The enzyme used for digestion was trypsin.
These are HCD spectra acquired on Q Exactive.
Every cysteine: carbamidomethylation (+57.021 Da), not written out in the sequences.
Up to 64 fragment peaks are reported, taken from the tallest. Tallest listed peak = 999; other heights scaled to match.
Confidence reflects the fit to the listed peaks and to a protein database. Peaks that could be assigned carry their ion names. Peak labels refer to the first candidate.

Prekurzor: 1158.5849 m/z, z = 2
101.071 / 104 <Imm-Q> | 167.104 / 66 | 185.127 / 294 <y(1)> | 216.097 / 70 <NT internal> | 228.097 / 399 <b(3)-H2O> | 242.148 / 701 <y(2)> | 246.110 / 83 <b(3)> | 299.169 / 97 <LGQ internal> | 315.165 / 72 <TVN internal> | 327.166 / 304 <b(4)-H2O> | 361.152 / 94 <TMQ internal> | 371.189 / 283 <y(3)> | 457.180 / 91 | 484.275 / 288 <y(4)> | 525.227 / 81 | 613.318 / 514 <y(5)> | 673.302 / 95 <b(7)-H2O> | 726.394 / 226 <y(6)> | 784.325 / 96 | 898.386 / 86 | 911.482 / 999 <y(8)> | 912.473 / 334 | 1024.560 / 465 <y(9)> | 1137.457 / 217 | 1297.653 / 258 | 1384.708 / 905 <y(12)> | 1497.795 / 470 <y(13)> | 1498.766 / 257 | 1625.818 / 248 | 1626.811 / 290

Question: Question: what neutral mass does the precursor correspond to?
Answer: Using (m/z − 1.00728) × 2, the mass is 2315.155 Da.

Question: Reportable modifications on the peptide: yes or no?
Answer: Yes. On the peptide: a heavy SILAC label on R21.

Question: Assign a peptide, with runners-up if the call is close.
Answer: GSTVNTMQISCLLGQIELEGR(+10.01) (99%)

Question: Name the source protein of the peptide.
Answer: DNA-directed RNA polymerase I subunit RPA1 (POLR1A, O95602), residues 904 to 924.